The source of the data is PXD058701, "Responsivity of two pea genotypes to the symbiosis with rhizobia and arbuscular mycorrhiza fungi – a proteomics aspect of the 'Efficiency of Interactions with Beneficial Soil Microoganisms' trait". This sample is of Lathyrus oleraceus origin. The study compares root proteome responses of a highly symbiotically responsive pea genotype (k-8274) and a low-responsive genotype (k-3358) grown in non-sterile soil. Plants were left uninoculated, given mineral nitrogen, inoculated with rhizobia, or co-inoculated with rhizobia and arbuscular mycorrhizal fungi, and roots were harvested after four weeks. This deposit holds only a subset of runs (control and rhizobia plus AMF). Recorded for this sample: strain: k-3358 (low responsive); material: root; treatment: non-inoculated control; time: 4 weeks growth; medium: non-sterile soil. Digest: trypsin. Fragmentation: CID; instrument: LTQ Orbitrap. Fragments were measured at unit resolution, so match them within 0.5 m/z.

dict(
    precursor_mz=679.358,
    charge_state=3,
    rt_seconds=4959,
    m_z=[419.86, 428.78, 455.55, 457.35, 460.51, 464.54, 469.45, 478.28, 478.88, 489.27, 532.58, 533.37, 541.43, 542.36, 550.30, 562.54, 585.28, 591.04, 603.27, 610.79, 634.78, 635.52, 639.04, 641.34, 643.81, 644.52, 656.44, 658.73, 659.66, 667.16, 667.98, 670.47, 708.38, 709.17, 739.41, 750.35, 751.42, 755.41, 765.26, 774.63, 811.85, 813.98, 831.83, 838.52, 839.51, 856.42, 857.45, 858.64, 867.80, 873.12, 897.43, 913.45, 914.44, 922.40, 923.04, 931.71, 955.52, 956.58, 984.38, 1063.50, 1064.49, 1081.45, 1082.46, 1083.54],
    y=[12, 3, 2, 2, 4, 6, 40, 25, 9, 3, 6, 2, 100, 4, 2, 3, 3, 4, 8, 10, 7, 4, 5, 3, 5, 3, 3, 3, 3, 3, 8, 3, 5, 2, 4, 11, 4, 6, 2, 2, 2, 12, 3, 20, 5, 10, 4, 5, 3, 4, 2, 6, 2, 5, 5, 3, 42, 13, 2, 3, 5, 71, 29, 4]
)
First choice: TIRDAVVTVPAYFNDAQR
Confidence: 0.99
Monoisotopic mass: 2035.0487 Da
Bond coverage: 9 of 17
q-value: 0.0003
Stretches of unproven order: T1-V6, D15-R18
Annotated peaks:
y4	489.27
y5	603.27
y6	750.35
y7	913.45
y8	984.38
y9	1081.45
y9²⁺	541.43
y11²⁺	641.34
b6	656.44
b7	755.41
b8	856.42
b9	955.52
b9²⁺	478.28
b12²⁺	643.81
y5-H2O	585.28
b8-H2O	838.52
b8-H2O²⁺	419.86
b9-H2O²⁺	469.45
y6 M+1	751.42
b8 M+1	857.45
y7 M+1	914.44
b9 M+1	956.58
y9 M+1	1082.46